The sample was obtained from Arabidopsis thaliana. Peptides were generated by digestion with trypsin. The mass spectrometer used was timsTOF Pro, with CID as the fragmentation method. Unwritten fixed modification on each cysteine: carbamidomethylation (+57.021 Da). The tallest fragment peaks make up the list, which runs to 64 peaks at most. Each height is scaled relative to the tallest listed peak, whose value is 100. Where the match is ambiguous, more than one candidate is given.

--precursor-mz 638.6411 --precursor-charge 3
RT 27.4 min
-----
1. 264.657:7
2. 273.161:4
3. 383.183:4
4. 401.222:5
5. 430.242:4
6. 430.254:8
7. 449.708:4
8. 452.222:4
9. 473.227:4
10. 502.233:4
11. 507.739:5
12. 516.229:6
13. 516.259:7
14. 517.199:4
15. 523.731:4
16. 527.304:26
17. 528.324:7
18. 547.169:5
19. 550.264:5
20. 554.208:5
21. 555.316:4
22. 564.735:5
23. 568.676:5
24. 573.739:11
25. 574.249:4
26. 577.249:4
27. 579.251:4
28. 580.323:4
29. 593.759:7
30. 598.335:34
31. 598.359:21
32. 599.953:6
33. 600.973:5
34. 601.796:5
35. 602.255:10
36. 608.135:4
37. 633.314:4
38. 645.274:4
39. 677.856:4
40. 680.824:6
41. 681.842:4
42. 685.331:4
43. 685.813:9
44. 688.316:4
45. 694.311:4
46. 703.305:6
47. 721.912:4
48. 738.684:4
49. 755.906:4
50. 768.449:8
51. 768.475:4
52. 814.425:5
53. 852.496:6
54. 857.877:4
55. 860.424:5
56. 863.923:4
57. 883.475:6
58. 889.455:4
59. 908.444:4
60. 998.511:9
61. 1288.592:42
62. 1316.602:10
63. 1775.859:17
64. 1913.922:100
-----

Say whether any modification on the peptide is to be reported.
No, none to report.

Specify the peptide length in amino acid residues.
Length: 18 residues.

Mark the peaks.
y4 430.242, y5 527.304, y6 598.335, y8 768.449, y9 883.475, y10 998.511, y13++ 677.856, y16++ 860.424, b6 688.316, b9++ 516.229, b10++ 573.739, b11++ 602.255, b12 1316.602, b13++ 694.311, y6-H2O 580.323, b8-H2O++ 449.708, b10-H2O++ 564.735, b13-NH3++ 685.813, a12 1288.592, parent 1913.922

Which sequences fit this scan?
1. HGSYDKLDDDGLAPPGTR (prob. 99%)

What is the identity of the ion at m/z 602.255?
m/z 602.255 is due to b11++, that is, the first 11 residues (HGSYDKLDDDG), charge 2+.

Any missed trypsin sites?
Missed cleavage count: 1; located after K6.

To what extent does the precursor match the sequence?
The error is +5.2 ppm relative to the theoretical m/z of 638.6378.

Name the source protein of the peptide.
DNA-directed RNA polymerase II subunit 2 (NRPB2, P38420), residues 850 to 867 (other genes whose proteins hold it: 1).